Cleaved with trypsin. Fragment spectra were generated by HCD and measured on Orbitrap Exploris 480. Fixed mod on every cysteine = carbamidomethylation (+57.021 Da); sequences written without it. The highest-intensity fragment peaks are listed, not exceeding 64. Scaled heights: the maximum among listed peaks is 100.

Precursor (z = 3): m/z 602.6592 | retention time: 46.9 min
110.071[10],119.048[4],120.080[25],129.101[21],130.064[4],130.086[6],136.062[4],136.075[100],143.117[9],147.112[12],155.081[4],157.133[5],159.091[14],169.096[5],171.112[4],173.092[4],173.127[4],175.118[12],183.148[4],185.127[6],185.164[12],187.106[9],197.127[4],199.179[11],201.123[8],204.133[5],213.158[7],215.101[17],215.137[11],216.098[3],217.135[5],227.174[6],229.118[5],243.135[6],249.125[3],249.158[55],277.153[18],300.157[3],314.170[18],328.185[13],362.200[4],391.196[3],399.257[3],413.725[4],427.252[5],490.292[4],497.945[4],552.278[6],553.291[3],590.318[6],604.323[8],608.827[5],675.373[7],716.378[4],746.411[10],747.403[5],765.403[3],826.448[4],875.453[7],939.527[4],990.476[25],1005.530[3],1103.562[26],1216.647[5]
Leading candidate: YLVDVILDEAANKGTGK (99%)
Elemental formula: C80H132N20O27
Matched intensity: 70%
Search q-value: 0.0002
Measured neutral mass: 1804.956 Da
Residues whose order the peaks leave open: Y1-L2, V3-V5, A11-N12, G14-T15
Annotated peaks:
| m/z | ion |
|---|---|
| 129.101 | y1-H2O |
| 130.086 | y1-NH3 |
| 136.075 | imm(Y) |
| 147.112 | y1 |
| 173.092 | y4-NH3^2+ |
| 185.164 | internal-LV-CO |
| 187.106 | y2-NH3 |
| 199.179 | internal-IL-CO |
| 201.123 | internal-LD-CO |
| 204.133 | y2 |
| 213.158 | internal-LV |
| 215.101 | internal-VD |
| 216.098 | internal-GTG |
| 227.174 | internal-IL |
| 229.118 | internal-LD |
| 249.158 | a2 |
| 277.153 | b2 |
| 314.170 | internal-VDV |
| 328.185 | internal-LVD |
| 362.200 | y4 |
| 427.252 | internal-LVDV |
| 490.292 | y5 |
| 552.278 | y11^2+ |
| 590.318 | b5 |
| 608.827 | y12^2+ |
| 675.373 | y7 |
| 746.411 | y8 |
| 765.403 | y15^2+ |
| 875.453 | y9 |
| 990.476 | y10 |
| 1103.562 | y11 |
| 1216.647 | y12 |